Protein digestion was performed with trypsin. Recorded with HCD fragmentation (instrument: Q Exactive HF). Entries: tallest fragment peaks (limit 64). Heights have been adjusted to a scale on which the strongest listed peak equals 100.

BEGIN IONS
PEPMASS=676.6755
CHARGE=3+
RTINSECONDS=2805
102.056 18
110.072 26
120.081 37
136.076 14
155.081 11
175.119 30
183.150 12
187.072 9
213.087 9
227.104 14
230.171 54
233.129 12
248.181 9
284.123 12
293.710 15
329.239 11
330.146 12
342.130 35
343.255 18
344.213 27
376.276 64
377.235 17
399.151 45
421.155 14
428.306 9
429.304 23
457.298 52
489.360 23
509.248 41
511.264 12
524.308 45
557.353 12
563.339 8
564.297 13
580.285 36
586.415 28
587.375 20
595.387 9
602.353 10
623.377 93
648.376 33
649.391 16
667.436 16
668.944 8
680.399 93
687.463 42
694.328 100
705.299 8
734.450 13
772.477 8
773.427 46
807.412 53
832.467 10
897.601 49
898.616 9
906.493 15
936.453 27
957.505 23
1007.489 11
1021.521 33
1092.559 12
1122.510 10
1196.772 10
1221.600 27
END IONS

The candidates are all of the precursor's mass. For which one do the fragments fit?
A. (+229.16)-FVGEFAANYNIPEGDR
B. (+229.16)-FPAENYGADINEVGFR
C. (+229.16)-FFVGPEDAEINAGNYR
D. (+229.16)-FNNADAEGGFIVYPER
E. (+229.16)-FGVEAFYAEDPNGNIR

Choice C ((+229.16)-FFVGPEDAEINAGNYR). Compare the matched b and y ions: 2 for A, 2 for B, 16 for C, 2 for D and 2 for E.

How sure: 0.99
Peak annotations:
| m/z | ion |
|---|---|
| 175.12 | y1 |
| 509.25 | y4 |
| 580.29 | y5 |
| 694.33 | y6 |
| 807.41 | y7 |
| 936.45 | y8 |
| 1007.49 | y9 |
| 1122.51 | y10 |
| 377.24 | b1 |
| 524.31 | b2 |
| 623.38 | b3 |
| 680.40 | b4 |
| 906.49 | b6 |
| 1021.52 | b7 |
| 1092.56 | b8 |
| 1221.60 | b9 |
| 595.39 | a3 |
| 155.08 | int(GP) |
| 187.07 | int(DA) |
| 227.10 | int(PE) |
| 284.12 | int(GPE) |
| 342.13 | int(PED) |
| 399.15 | int(GPED) |
| 102.06 | E immonium |
| 120.08 | F immonium |
| 136.08 | Y immonium |
| 230.17 | whole tag |